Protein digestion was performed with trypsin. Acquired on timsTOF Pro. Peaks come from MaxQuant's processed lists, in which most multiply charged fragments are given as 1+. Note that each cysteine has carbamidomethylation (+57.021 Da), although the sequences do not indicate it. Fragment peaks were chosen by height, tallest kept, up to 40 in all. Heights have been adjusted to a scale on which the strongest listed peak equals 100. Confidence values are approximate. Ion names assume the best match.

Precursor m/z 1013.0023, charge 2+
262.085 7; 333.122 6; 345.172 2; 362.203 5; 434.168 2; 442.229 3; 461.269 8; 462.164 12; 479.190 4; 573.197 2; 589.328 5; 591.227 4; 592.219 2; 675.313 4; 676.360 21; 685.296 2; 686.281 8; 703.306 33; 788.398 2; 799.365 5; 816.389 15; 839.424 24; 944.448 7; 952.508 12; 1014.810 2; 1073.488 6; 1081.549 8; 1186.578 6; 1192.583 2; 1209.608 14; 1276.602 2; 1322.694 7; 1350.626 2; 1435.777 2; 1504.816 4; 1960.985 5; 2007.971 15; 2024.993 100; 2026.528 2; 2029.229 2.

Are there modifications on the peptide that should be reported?
Yes, it is modified: oxidation on M2.

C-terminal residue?
K, that is, lysine.

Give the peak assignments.
y3: 362.203
y4: 461.269
y5: 589.328
y6: 676.360
y7: 839.424
y8: 952.508
y9: 1081.549
y10: 1209.608
y11: 1322.694
y12: 1435.777
b2: 262.085
b3: 333.122
b4: 462.164
b6: 703.306
b7: 816.389
b8: 944.448
b9: 1073.488
b10: 1186.578
y3-17: 345.172
y10-17: 1192.583
b5-17: 573.197
b6-18: 685.296
b6-17: 686.281
b7-17: 799.365
a4: 434.168
a6: 675.313
a7: 788.398
precursor: 2024.993
AEQI internal: 442.229

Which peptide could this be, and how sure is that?
NM(+15.99)AEQIIQEIYSQVQSK, probability 99%

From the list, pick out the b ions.
b2, b3, b4, b6, b7, b8, b9 and b10.